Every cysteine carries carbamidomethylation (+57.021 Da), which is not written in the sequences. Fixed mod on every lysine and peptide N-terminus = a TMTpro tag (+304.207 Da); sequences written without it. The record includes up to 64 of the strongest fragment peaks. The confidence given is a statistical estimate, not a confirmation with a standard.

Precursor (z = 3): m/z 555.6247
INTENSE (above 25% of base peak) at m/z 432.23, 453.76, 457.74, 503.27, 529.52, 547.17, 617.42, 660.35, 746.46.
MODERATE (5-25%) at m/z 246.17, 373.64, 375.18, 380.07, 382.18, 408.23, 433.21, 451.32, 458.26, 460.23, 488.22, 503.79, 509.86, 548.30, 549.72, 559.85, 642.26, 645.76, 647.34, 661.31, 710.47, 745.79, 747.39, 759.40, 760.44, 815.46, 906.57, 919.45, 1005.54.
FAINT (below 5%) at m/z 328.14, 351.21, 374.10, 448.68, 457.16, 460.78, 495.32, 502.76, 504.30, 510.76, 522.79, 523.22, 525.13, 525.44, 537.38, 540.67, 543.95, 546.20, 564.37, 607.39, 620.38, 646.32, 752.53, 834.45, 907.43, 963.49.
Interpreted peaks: 246.17 y2 +AR | 375.18 y3 +E | 432.23 y4 +G | 547.17 y5 +D | 660.35 y6 +L | 759.40 y7 +V | 919.45 y8 +C | 460.23 y8²⁺ | 509.86 y9²⁺ +V | 647.34 b4 | 746.46 b5 +V | 906.57 b6 +C | 453.76 b6²⁺ | 1005.54 b7 +V | 503.27 b7²⁺ | 559.85 b8²⁺ +L | 617.42 b9²⁺ +D | 710.47 b11²⁺ +GE | 745.79 b12²⁺ +A | 451.32 y8-H2O²⁺ | 433.21 y4 13C | 548.30 y5 13C | 661.31 y6 13C | 747.39 b5 13C | 760.44 y7 13C | 907.43 b6 13C
Sequence: GGIDVCVLDGEAR
Assignment confidence: 0.99
Mods: only the fixed ones
Molecular formula: C63[13C]7H118N18[15N]2O24S
Error: -0.1 ppm
Protein: Putative two-component system response regulator (KY5_2137, A0A291Q6N4)
Organism: Streptomyces formicae
Neutral mass: 1663.852 Da
Order taken from the database: G1-D4

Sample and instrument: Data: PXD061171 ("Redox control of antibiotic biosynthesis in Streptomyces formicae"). The specimen is from Streptomyces formicae. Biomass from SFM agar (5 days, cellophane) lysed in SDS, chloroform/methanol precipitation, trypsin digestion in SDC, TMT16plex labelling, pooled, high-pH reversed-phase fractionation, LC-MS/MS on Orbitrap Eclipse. Sample details: material: whole-cell biomass; medium: SFM agar; time: 5 days growth. Proteins were cut into peptides with trypsin. Recorded with CID fragmentation (instrument: Orbitrap Eclipse). The fragment scans are low resolution (about ±0.5 m/z).